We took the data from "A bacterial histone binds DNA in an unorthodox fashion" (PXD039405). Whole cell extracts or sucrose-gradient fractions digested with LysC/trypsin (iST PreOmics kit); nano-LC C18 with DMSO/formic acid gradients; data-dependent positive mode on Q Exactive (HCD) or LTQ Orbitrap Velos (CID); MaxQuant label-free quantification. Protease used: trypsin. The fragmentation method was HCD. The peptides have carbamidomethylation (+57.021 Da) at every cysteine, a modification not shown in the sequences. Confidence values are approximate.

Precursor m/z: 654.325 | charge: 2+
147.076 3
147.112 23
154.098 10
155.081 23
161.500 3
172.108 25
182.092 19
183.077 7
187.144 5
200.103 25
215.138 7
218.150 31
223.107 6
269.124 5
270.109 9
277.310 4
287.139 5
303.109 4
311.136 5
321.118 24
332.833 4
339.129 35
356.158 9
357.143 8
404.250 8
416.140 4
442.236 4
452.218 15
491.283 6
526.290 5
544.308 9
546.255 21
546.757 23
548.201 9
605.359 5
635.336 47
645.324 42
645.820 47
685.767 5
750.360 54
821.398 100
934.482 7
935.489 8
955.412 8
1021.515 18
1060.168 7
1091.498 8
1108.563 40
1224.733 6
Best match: QASSLADGSSSVAK
Conf.: 99%
Also possible: none
Mods: none
Molecular formula: C52H90N16O23
Cleavages seen: 10 of 13
Protein: Chemotaxis protein (mcp, Q6MIA9)
Residues: 290-303
Taxon: Bdellovibrio bacteriovorus
Order not shown by the fragments: Q1-A2, G8-S9, S11-V12
Fragment ions: y(1) (147.112); a(2) (172.108); b(2)-H2O (182.092); b(2)-NH3 (183.077); b(2) (200.103); y(2) (218.150); b(3)-H2O (269.124); b(3)-NH3 (270.109); b(3) (287.139); b(4)-H2O (356.158); b(4)-NH3 (357.143); y(4) (404.250); y(5) (491.283); y(12)-NH3²⁺ (546.255); y(12)-NH3²⁺ iso1 (546.757); y(7) (635.336); parent-H2O²⁺ (645.324); parent-NH3²⁺ (645.820); y(8) (750.360); y(9) (821.398); y(10) (934.482); y(11) (1021.515); y(12) (1108.563)